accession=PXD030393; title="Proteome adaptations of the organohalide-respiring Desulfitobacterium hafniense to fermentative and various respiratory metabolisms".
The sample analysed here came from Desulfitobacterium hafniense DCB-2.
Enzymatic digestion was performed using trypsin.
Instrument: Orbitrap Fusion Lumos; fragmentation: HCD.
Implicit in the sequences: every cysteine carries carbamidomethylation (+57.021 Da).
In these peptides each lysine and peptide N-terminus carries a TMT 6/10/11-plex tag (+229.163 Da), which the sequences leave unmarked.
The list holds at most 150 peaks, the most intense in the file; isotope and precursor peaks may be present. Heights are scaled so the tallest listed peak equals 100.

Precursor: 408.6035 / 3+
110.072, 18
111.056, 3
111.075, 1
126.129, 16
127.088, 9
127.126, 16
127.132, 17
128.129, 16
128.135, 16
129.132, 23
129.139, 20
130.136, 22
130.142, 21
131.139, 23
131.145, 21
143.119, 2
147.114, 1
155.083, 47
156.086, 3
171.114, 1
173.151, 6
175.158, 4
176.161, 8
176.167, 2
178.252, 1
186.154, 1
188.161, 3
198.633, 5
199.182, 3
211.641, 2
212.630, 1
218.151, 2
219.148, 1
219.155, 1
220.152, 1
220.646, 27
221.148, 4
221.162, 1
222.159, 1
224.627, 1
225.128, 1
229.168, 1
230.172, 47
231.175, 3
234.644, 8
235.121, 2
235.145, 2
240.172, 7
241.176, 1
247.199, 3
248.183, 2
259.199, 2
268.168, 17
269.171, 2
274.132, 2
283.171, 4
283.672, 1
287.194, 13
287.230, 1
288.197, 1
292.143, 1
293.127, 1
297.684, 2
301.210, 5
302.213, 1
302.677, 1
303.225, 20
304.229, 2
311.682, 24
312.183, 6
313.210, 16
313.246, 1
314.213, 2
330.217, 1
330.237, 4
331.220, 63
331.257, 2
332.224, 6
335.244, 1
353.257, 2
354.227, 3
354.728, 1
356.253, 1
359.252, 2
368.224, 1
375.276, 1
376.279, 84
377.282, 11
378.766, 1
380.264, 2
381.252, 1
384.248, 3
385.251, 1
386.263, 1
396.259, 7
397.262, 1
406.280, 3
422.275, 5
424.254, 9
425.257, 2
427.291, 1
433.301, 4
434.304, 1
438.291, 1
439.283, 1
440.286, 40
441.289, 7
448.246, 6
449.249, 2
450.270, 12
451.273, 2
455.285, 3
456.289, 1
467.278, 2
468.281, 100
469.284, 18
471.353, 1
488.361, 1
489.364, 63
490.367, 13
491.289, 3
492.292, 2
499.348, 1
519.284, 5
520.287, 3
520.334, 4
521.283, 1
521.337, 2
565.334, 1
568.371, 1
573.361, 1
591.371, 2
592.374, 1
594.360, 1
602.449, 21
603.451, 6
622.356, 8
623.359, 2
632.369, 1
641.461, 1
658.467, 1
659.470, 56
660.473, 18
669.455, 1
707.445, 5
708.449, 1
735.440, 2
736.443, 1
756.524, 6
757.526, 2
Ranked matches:
- THPGLIK (99%)
Formula: C51[13C]8H100N12[15N]2O13
Theoretical neutral mass: 1222.7803 Da
Source protein: Transcription termination/antitermination protein NusA (nusA, B8FR09)
Position in protein: 199-205
Species: Desulfitobacterium hafniense
Observed mass: 1222.789 Da
Stretches of unproven order: none
Ions assigned:
- imm. H, 110.072
- imm. H iso1, 111.075
- tag reporter, 126.129
- internal PG-CO, 127.088
- tag reporter, 127.126
- tag reporter, 127.132
- tag reporter, 128.129
- tag reporter, 128.135
- tag reporter, 129.132
- tag reporter, 129.139
- tag reporter, 130.136
- tag reporter, 130.142
- tag reporter, 131.139
- tag reporter, 131.145
- internal GL-CO, 143.119
- internal PG, 155.083
- internal PG iso1, 156.086
- internal GL, 171.114
- whole tag, 230.172
- whole tag iso1, 231.175
- b2^2, 234.644
- internal HP, 235.121
- b2^2 iso1, 235.145
- internal PGL, 268.168
- internal PGL iso1, 269.171
- b3^2, 283.171
- b3^2 iso1, 283.672
- internal HPG, 292.143
- b4-H2O^2, 302.677
- a1, 303.225
- a1 iso1, 304.229
- b4^2, 311.682
- b4^2 iso1, 312.183
- y4^2, 330.237
- b1, 331.220
- b1 iso1, 332.224
- y1-NH3, 359.252
- b5^2, 368.224
- y1, 376.279
- y1 iso1, 377.282
- y5^2, 378.766
- internal PGLI, 381.252
- a2, 440.286
- a2 iso1, 441.289
- b2-H2O, 450.270
- b2-H2O iso1, 451.273
- b2, 468.281
- b2 iso1, 469.284
- y2-H2O, 471.353
- y2, 489.364
- y2 iso1, 490.367
- b3, 565.334
- a4, 594.360
- y3, 602.449
- y3 iso1, 603.451
- b4, 622.356
- b4 iso1, 623.359
- y4-H2O, 641.461
- y4, 659.470
- y4 iso1, 660.473
- a5, 707.445
- a5 iso1, 708.449
- b5, 735.440
- b5 iso1, 736.443
- y5, 756.524
- y5 iso1, 757.526